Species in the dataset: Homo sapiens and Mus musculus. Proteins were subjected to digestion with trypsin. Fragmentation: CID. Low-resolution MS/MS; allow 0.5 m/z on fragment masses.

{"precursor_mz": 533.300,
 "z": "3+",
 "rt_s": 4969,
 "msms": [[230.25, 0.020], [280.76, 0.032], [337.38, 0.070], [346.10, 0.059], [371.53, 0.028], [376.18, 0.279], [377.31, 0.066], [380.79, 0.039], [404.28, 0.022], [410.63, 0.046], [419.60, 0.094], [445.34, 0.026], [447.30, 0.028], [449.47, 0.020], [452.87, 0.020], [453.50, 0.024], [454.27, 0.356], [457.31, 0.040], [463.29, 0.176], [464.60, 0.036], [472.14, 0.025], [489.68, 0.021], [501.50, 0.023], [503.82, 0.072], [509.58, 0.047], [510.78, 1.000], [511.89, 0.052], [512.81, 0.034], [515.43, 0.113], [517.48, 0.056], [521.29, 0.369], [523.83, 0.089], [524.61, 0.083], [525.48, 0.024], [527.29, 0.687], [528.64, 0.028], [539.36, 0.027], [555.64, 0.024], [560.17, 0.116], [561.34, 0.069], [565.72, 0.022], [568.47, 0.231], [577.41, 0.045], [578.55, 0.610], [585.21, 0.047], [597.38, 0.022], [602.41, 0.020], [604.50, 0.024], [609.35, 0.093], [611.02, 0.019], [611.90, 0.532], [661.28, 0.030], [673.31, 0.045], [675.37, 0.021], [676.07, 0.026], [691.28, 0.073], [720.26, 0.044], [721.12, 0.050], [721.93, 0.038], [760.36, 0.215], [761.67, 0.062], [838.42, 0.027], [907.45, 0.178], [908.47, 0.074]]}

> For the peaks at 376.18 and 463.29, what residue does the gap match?
For a gap of 87.11, the match is serine (S), with residue mass 87.03.

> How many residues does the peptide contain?
The peptide has 10 residues.

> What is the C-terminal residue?
K (lysine).

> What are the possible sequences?
(+229.16)-QESSVFLDSK(+229.16) 99%

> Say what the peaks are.
376.18 y1+, 463.29 y2+, 838.42 y5+, 419.60 y5++, 661.28 b4+, 760.36 b5+, 907.45 b6+, 454.27 b6++, 510.78 b7++, 568.47 b8++, 611.90 b9++, 527.29 parent-H2O+++, 377.31 y1+ isotope, 908.47 b6+ isotope

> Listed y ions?
y1, y2 and y5.

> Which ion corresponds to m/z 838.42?
m/z 838.42, ion y5+, the last 5 residues (FLDSK), charge 1+.